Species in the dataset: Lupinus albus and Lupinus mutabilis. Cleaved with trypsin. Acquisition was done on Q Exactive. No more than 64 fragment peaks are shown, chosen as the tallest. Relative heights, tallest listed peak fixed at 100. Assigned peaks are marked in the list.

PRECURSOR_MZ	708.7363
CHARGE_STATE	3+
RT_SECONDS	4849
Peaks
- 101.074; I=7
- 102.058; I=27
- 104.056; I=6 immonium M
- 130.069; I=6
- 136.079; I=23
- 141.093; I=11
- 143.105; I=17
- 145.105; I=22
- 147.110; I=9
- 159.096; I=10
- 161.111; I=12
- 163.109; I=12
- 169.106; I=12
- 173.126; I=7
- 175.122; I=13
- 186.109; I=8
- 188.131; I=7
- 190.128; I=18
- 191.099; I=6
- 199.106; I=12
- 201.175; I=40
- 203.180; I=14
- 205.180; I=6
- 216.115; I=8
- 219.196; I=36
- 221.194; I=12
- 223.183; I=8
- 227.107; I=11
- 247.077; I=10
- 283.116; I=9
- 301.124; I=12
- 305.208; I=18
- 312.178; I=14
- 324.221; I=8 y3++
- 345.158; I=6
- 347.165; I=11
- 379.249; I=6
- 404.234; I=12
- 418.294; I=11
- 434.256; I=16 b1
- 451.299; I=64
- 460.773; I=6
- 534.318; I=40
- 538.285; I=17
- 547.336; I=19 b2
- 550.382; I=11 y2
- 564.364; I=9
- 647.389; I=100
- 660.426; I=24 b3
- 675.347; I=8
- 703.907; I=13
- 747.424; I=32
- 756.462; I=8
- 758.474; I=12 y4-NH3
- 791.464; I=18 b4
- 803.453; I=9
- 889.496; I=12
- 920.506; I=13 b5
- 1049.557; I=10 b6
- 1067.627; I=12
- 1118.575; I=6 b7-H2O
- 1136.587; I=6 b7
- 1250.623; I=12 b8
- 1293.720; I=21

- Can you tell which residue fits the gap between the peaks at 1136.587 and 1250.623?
  Delta = 114.036; match: asparagine (N) (residue mass 114.043).

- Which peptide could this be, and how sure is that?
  {"(itraq8)-EILMEESNVQPVK(itraq8)": "firm"}

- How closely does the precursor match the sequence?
  Calc. m/z 708.7325, error +5.3 ppm.

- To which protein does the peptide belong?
  Serine/threonine-protein phosphatase (Lalb_Chr13g0294971, A0A6A4PHX6, Lupinus albus), residues 46 to 58; the same sequence is also encoded elsewhere (other genes: 4).